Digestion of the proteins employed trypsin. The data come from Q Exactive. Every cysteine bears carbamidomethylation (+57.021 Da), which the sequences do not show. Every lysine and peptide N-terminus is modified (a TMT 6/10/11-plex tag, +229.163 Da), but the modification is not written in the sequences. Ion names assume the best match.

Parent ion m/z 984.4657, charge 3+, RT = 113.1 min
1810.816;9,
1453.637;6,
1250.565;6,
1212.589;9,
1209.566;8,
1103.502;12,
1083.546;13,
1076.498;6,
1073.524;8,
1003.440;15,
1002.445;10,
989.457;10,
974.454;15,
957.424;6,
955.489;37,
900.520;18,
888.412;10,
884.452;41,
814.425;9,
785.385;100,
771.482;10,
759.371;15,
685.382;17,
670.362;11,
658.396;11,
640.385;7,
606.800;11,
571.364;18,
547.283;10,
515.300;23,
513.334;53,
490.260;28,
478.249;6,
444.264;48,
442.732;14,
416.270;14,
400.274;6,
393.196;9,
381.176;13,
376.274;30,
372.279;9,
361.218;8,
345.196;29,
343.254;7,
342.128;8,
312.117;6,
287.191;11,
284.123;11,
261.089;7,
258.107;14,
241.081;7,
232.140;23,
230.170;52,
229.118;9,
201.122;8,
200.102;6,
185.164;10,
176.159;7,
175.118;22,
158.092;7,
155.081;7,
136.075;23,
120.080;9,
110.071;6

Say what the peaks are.
- y1 +K, 376.274
- y2 +H, 513.334
- y4 +GD, 685.382
- y5 +E, 814.425
- y6 +C, 974.454
- y7 +V, 1073.524
- b1 +D, 345.196
- b2 +V, 444.264
- b4 +PE, 670.362
- b5 +D, 785.385
- b6 +V, 884.452
- b7 +A, 955.489
- b8 +Q, 1083.546
- b9 +E, 1212.589
- y6-NH3, 957.424
- a2, 416.270
- int AQ, 200.102
- int VE-CO, 201.122
- int VE, 229.118
- int QE, 258.107
- int EM, 261.089
- int PED, 342.128
- imm. H, 110.071
- imm. Y, 136.075
- tag ion, 230.170

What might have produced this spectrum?
DVPEDVAQEMVESGYVCEGDHK
Estimated confidence: 0.99
Apparently also in the isolation window: GLDEDETNFLDEVSR/2 at m/z 984.47, with y1 175.118, y3 361.218, b2 400.274, y4 490.260, b3 515.300, b5 759.371, b6 888.412, b7 989.457, b8 1103.502, y10 1209.566, b9 1250.565, y12 1453.637